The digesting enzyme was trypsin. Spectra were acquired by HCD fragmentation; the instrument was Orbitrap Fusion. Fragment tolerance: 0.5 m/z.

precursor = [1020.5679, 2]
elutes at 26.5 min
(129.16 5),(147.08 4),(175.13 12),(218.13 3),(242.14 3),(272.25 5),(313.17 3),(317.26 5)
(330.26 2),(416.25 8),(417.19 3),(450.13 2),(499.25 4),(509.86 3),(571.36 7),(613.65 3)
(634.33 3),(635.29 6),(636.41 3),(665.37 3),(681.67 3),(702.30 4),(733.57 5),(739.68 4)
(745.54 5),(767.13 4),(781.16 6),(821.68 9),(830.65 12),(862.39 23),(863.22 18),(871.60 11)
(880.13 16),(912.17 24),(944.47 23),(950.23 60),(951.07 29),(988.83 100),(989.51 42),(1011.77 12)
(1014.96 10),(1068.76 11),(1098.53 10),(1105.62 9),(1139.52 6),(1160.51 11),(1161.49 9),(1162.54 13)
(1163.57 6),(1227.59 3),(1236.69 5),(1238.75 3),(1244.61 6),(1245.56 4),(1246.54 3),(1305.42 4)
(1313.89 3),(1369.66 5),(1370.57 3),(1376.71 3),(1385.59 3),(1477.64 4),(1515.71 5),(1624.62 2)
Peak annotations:
ion	m/z
y1 +K	147.08
y2 +A	218.13
y3 +V	317.26
y4 +V	416.25
y7 +GLM(+15.99)	733.57
b3 +AGI	242.14
b6 +VHR	634.33
b8 +LD	862.39
b10 +KD	1105.62
b14	1477.64
b17^2 +M(+15.99)VV	912.17
y11-H2O	1160.51
a4	313.17
a5	450.13
p-H2O^2	1011.77
y4 isotope	417.19
y11-H2O isotope	1161.49
Proposed peptide: AGIVHRLDKDTTGLM(+15.99)VVAK, probability 99%
Modified residues: oxidation on M15; Formula: C88H154N26O27S; Calculated mass: 2039.1197 Da; Precursor error: +0.7 ppm; Residues the ladder does not order: A1-I3, V4-R6, L7-D8, K9-D10, G13-L14